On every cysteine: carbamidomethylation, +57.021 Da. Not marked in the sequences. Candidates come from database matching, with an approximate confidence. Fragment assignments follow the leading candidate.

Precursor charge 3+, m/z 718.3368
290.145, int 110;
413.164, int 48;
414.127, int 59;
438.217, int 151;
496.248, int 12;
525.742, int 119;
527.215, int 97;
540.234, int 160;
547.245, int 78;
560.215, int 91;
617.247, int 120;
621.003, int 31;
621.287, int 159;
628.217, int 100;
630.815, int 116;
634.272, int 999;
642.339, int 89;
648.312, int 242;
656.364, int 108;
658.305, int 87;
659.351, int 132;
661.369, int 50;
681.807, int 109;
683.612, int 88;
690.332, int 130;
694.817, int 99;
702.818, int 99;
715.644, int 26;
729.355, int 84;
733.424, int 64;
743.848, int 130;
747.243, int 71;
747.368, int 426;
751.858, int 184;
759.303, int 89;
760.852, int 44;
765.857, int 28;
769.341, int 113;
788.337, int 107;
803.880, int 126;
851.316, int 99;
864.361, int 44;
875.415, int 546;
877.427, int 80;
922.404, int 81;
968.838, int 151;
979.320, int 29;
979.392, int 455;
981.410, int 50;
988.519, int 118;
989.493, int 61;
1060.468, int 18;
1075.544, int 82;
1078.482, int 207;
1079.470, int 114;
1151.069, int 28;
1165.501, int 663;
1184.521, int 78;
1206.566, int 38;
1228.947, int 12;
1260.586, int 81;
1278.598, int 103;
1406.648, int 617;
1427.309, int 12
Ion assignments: 290.145 = y2+, 438.217 = y7++, 547.245 = y4+, 617.247 = y5-NH3+, 621.287 = b5+, 634.272 = y5+, 694.817 = b12-H2O++, 729.355 = y6-H2O+, 747.368 = y6+, 751.858 = b13-NH3++, 803.880 = b14++, 864.361 = b7+, 875.415 = y7+, 922.404 = y16-H2O++, 979.392 = b8+, 988.519 = y8+, 1060.468 = b9-H2O+, 1075.544 = y9+, 1078.482 = b9+, 1165.501 = b10+, 1260.586 = b11-H2O+, 1278.598 = b11+, 1406.648 = b12+
Possible identities:
- KYEAEDQDVSLQLSEQDR - 99%
Modified residues: none
Formula: C89H141N25O37
Theoretical neutral mass: 2151.9920 Da
Precursor mass error: -1.6 ppm
Share of listed intensity explained: 62%
Backbone bonds with an ion: 10 of 17
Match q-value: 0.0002
Observed mass: 2151.989 Da

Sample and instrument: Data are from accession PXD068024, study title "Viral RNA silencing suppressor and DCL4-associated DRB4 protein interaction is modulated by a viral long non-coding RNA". Taxon: Nicotiana benthamiana. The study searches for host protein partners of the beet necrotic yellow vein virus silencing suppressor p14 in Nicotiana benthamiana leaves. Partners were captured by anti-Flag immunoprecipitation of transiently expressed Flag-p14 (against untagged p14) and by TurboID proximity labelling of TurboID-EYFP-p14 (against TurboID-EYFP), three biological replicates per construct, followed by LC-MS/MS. The sample: material: leaf; treatment: TurboID-EYFP-p14 (bait); extract: streptavidin enrichment of biotinylated proteins; dose: 200 µM biotin; time: 40 h post-infiltration plus 6 h biotin; method: timsTOF Pro 2, DDA. Proteins were cut into peptides with trypsin.